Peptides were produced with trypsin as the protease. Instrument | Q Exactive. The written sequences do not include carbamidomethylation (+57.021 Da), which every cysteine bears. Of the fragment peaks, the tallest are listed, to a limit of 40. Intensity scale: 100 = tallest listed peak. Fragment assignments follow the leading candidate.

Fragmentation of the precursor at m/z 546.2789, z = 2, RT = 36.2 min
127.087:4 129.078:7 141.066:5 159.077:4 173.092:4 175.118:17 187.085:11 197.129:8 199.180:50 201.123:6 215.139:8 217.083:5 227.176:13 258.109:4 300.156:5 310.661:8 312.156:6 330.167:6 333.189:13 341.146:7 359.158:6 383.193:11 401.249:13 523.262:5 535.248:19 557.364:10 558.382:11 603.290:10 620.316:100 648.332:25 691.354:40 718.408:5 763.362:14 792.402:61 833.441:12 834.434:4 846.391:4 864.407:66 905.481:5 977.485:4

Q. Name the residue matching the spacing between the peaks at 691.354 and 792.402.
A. The residue mass of threonine (T) is 101.048, which matches the gap of 101.048.

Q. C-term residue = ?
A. R = arginine.

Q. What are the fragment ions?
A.
y1+: 175.118
y4+: 523.262
y5+: 620.316
y5++: 310.661
y6+: 691.354
y7+: 792.402
y8+: 905.481
b3+: 300.156
y5-NH3+: 603.290
b4-H2O+: 383.193
a2+: 159.077
int(TA): 173.092
int(IT-H2O): 197.129
int(IT): 215.139
int(DIT-H2O): 312.156
int(DIT): 330.167

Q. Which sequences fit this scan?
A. ADITAPSNFR [almost certain]

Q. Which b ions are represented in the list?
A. b3.

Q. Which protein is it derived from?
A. Carbamoyl phosphate synthase small chain (carA, Q57C28), residues 101 to 110.